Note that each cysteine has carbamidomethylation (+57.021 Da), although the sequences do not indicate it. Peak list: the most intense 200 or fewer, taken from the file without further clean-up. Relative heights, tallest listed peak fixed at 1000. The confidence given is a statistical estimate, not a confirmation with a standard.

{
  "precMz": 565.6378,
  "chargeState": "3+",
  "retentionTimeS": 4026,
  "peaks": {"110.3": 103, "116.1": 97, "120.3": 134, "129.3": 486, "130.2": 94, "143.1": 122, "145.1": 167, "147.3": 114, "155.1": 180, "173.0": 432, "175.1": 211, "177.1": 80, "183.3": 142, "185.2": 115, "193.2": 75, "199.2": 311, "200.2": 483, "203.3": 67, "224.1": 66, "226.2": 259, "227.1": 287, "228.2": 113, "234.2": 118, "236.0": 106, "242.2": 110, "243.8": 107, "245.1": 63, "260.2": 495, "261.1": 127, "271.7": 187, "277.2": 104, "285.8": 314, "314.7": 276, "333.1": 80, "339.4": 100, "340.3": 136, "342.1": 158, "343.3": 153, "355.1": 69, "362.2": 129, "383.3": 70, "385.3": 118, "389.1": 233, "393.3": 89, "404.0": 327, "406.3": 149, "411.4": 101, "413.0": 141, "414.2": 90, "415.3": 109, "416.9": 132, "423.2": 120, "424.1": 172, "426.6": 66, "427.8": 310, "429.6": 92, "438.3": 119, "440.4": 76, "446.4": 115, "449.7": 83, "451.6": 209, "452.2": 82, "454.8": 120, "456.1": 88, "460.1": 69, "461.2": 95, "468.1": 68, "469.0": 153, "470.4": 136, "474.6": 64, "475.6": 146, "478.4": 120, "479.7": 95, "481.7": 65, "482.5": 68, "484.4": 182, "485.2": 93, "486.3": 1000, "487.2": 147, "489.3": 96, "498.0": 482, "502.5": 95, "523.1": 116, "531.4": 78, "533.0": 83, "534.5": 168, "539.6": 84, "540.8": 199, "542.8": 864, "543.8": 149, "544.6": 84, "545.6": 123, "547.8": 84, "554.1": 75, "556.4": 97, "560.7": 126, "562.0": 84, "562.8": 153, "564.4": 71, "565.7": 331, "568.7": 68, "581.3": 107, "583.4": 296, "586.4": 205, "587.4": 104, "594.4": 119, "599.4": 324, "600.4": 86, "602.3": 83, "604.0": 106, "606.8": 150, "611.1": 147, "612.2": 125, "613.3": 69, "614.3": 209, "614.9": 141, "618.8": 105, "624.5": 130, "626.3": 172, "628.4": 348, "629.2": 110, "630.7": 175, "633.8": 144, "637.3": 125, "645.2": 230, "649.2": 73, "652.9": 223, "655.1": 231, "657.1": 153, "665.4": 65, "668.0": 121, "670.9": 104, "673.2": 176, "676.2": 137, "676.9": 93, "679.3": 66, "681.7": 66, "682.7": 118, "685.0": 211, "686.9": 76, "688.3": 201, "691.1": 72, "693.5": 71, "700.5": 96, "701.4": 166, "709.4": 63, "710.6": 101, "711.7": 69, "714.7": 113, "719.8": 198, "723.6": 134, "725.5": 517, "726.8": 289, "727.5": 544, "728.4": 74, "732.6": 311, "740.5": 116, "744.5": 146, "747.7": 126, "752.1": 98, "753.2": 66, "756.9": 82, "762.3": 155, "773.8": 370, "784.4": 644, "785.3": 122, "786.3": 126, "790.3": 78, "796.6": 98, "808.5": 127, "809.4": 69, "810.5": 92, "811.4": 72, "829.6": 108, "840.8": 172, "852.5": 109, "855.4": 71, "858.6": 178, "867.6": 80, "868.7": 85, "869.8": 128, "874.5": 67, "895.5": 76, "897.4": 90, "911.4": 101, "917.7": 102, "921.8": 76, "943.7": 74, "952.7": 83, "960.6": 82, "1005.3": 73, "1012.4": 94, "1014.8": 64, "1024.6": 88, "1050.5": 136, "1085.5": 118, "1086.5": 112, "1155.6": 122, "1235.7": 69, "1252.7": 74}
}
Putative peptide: [+43.0058]-EAAKPEDLAQLPEIK (fairly confident, 90%)
Modified residues: carbamylation on the N-terminus
Precursor mass error: +1.7 ppm
Backbone bonds with an ion: 11 of 14
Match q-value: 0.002
Stretches of unproven order: E6-D7, I14-K15
Annotated peaks: 486.3 = y4, 784.4 = b7, 727.5 = y6, 260.2 = y2, 129.3 = y1-H2O, 173.0 = b1, 599.4 = y5, 389.1 = y3, 145.1 = a1, 487.2 = y4 M+1, 1155.6 = y10, 785.3 = b7 M+1, 911.4 = y8, 897.4 = b8, 600.4 = y5 M+1, 1252.7 = y11, 728.4 = y6 M+1, 691.1 = y12++

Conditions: Sample source (organism): Methylorubrum extorquens PA1. Experimental condition: strain: PA1; material: bacterial cells. The protease here was trypsin. Note that the data were acquired on Orbitrap Fusion with HCD fragmentation. Fragment m/z values are accurate only to about 0.5.